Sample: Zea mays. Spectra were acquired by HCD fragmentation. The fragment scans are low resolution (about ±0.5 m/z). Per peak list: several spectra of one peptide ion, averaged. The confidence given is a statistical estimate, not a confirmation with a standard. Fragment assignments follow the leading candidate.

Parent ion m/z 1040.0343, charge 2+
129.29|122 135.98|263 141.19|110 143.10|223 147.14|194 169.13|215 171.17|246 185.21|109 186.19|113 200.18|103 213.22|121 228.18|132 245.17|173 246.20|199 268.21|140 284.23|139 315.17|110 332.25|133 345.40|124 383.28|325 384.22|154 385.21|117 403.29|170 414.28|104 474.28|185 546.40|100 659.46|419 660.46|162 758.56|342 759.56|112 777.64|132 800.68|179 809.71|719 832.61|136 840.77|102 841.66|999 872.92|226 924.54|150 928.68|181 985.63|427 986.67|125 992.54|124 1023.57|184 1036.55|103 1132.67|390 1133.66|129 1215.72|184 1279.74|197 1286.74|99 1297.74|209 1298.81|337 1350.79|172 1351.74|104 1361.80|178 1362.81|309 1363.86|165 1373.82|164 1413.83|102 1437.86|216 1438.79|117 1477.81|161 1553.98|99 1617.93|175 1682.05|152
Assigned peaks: [(143.10, "a2"), (147.14, "y1"), (171.17, "b2"), (228.18, "y2-H2O"), (246.20, "y2"), (284.23, "b3"), (345.40, "y3"), (474.28, "y4"), (659.46, "y6"), (660.46, "y6 13C"), (758.56, "y7"), (759.56, "y7 13C"), (832.61, "y16-H2O²⁺"), (841.66, "y16²⁺"), (928.68, "y9"), (985.63, "y10"), (986.67, "y10 13C"), (1132.67, "y11"), (1133.66, "y11 13C"), (1279.74, "y12"), (1350.79, "y13"), (1351.74, "y13 13C"), (1437.86, "y14"), (1438.79, "y14 13C"), (1477.81, "b15")]
Proposed peptide: AVLNPM[Oxidation]SAM[Oxidation]FGGIVGQEVVK - very strong
Modified residues: oxidation on M6 and oxidation on M9
Bond coverage: 16 of 19